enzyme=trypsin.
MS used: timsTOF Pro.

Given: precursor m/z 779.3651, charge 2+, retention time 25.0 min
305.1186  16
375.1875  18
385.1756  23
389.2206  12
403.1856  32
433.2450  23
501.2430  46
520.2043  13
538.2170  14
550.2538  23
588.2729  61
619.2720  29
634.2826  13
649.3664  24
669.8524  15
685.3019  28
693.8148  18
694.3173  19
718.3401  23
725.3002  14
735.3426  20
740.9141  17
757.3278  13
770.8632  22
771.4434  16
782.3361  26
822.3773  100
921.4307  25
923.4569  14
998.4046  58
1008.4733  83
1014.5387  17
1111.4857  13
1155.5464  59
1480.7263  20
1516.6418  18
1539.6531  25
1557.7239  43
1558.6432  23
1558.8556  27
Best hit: TSDVFSVSFSPDNR
Probability correct: 99%
Molecular formula: C67H100N18O25 | Calculated monoisotopic mass: 1556.7107 Da | Share of listed intensity explained: 57% | Bond coverage: 7 of 13 | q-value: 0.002 | Protein: Receptor for activated c kinase, putative (PBANKA_0703900, A0A509AJK0) | Location: 113-126 | Taxon: Plasmodium berghei | Neutral mass: 1556.716 Da
Identified fragments: 375.1875: a(4), 385.1756: b(4)-H2O, 403.1856: b(4), 433.2450: int. VFSV, 501.2430: y(4), 550.2538: b(5), 588.2729: y(5), 619.2720: b(6)-H2O, 718.3401: b(7)-H2O, 735.3426: y(6), 770.8632: parent-NH3++, 822.3773: y(7), 921.4307: y(8), 1008.4733: y(9), 1155.5464: y(10), 1557.7239: parent